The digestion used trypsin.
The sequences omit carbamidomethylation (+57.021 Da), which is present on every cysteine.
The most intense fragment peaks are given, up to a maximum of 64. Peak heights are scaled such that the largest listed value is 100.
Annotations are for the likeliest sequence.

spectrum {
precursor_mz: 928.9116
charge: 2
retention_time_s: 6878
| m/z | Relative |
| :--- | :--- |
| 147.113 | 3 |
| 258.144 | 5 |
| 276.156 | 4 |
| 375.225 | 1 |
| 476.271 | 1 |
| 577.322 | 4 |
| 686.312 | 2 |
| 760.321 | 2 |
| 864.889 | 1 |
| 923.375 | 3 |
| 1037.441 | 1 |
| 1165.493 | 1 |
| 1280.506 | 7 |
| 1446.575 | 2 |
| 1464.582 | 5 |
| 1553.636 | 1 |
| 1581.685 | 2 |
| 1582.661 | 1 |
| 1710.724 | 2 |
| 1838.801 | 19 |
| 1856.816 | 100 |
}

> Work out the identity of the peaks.
1856.816 is precursor, 1280.506 is b(10), 1464.582 is b(12)-H2O, 258.144 is y(2)-H2O, 577.322 is y(5), 276.156 is y(2), 923.375 is b(7), 147.113 is y(1), 1710.724 is b(14), 1581.685 is b(13), 760.321 is b(6), 375.225 is y(3), 1165.493 is b(9), 476.271 is y(4)

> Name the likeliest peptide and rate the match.
ERESEEYNQDTTVEK (99%)

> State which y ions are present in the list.
y1, y2, y3, y4 and y5.

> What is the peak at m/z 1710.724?
Ion b(14) is the peak at m/z 1710.724: the first 14 residues (ERESEEYNQDTTVE), charge 1+.

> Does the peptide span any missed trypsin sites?
Missed cleavages: 1; C-terminal to R2.

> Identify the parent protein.
Penicillin-binding protein activator LpoB (lpoB, A0AB37UYN0, Helicobacter pylori), residues 134 to 148; it is shared, with other genes numbering 4.